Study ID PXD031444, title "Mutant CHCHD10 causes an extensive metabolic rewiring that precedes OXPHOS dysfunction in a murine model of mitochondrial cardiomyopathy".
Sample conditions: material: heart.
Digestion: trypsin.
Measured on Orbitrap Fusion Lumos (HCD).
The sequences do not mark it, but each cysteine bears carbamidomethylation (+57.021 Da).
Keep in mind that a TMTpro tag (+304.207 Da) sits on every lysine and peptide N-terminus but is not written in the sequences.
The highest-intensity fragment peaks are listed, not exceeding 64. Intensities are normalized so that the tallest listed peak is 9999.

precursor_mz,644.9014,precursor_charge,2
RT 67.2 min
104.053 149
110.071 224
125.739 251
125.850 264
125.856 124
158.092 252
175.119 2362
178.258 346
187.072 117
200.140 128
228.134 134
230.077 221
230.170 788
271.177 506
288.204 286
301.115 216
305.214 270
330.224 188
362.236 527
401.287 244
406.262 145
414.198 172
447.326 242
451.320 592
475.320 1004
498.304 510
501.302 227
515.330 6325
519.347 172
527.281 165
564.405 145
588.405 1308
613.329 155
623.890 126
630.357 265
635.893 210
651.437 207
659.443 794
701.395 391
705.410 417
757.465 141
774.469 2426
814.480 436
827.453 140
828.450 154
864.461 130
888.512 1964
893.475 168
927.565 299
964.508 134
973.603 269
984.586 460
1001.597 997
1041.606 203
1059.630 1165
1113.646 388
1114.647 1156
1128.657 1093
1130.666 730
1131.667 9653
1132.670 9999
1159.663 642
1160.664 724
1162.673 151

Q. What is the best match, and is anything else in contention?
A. GLLADNLIR (almost certain, 99%)

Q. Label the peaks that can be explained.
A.
y1-NH3 158.092
y1 175.119
internal AD 187.072
internal NL-CO 200.140
internal NL 228.134
internal DN 230.077
y2-NH3 271.177
y2 288.204
internal ADN 301.115
cleaved tag 305.214
b1 362.236
y3 401.287
internal LADN 414.198
a2 447.326
b2 475.320
y4-NH3 498.304
y4 515.330
b3 588.405
y5-NH3 613.329
y5 630.357
parent-H2O²⁺ 635.893
b4 659.443
y6 701.395
b5 774.469
y7 814.480
b6 888.512
y8 927.565
a7 973.603
b7 1001.597
Another precursor seems to contribute: TLEGMGAVHALRGEVVSIK [z=4] - y1 451.320, b2 519.347, y2 564.405, y3 651.437, b4 705.410, b6 893.475, b7 964.508